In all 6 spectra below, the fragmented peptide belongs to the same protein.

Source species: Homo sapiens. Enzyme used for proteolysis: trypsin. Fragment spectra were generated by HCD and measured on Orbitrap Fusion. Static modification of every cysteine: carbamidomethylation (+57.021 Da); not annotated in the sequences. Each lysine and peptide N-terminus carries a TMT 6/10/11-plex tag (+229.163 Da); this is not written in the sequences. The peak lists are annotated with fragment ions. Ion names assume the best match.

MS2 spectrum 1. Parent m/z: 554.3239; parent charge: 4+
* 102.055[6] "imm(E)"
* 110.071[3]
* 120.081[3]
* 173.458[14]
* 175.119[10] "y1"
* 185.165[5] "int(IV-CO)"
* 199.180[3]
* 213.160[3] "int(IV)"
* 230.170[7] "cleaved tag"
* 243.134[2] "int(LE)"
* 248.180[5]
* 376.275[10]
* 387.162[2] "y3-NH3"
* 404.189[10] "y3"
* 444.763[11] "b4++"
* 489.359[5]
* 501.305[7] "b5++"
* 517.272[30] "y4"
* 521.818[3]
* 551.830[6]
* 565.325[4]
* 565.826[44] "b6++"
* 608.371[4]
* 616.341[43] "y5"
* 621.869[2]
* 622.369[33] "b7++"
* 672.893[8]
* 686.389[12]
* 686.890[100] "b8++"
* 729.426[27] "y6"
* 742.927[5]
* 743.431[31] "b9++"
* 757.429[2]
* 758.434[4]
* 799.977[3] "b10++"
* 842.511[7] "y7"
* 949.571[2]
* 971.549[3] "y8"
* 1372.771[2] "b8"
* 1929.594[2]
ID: EKGDLELEIIVLNDR
Confidence: 99%

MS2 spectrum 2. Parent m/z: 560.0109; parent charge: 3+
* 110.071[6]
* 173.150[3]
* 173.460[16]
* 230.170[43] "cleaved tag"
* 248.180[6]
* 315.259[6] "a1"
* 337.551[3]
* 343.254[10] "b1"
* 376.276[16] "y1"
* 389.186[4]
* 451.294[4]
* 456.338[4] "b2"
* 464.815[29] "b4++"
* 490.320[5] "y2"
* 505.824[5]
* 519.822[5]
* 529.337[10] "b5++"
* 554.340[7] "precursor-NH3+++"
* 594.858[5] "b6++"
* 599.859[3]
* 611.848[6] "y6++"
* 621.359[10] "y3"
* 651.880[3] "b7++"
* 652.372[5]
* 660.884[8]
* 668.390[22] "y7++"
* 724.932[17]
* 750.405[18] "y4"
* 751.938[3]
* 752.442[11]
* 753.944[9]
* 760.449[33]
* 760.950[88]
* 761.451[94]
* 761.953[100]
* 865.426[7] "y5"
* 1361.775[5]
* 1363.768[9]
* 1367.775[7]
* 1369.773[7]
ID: ILKDEMNK
Confidence: 99%

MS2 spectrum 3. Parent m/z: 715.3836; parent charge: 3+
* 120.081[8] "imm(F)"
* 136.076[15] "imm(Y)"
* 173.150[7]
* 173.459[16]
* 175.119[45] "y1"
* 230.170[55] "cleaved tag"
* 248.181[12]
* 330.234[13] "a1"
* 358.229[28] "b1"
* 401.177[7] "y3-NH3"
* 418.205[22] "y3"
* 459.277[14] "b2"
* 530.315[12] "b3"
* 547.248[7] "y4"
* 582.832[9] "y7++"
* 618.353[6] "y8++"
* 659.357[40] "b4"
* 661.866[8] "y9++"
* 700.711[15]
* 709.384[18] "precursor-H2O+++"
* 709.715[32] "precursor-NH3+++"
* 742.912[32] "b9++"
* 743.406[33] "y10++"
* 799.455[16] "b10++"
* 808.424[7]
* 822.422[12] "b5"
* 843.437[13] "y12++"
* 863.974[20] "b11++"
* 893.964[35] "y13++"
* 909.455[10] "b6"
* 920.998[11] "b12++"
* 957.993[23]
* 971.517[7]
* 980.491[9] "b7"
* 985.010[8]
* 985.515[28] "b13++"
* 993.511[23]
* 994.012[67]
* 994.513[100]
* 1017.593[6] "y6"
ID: QTAEYSAFKLENER
Confidence: 99%

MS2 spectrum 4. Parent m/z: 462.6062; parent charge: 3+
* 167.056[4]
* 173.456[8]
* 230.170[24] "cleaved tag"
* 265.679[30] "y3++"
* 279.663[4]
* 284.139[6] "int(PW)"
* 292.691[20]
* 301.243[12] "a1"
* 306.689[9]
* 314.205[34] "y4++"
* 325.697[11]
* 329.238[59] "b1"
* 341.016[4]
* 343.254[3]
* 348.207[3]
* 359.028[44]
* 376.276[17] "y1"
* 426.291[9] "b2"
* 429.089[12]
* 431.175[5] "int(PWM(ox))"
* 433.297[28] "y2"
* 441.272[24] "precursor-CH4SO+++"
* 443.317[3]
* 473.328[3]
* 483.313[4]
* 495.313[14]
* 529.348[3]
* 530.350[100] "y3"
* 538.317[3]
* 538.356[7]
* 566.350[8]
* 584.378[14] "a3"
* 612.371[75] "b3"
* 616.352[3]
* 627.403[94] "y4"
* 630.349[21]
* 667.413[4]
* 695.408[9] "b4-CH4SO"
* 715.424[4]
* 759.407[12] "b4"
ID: VPWM(ox)PPGK
Confidence: 99%

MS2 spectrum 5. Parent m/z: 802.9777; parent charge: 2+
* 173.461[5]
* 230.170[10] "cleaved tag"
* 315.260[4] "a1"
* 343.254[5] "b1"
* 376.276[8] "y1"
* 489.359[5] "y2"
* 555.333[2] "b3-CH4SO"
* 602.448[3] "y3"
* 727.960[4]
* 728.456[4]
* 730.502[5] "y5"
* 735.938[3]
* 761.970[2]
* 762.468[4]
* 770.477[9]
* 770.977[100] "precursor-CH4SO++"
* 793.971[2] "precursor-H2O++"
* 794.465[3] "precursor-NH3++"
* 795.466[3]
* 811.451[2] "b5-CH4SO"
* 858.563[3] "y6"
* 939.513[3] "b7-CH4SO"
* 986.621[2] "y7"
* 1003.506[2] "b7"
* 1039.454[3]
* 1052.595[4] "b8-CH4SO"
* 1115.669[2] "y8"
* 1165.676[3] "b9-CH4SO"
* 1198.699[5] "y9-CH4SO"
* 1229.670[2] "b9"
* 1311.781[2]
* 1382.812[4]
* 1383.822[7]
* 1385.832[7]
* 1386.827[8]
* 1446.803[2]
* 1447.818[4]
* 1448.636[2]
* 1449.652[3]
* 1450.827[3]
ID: LM(ox)EQQGALLK
Confidence: 99%

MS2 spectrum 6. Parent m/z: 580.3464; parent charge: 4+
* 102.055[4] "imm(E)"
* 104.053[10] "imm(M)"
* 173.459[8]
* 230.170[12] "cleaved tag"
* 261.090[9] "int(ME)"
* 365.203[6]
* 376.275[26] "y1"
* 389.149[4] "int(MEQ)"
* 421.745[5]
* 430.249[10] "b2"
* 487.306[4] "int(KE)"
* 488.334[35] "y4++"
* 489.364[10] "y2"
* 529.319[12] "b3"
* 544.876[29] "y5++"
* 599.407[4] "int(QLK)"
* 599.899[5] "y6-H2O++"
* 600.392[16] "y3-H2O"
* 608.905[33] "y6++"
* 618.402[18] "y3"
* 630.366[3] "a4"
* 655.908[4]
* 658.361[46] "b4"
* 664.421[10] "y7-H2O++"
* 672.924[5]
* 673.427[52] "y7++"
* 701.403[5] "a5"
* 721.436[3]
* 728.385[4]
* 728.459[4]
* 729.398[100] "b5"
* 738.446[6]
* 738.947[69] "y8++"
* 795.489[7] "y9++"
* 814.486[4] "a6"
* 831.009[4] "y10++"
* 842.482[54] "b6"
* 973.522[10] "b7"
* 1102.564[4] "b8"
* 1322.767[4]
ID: AEVEAIMEQLKELK
Confidence: 99%

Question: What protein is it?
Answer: Outer dense fiber protein 2 (ODF2, Q5BJF6).

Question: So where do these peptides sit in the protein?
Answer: VPWMPPGK (65-72), LMEQQGALLK (286-295), AEVEAIMEQLKELK (379-392), EKGDLELEIIVLNDR (454-468), QTAEYSAFKLENER (497-510), ILKDEMNK (573-580).

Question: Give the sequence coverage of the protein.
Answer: Together they cover 69 out of 829 residues (8%).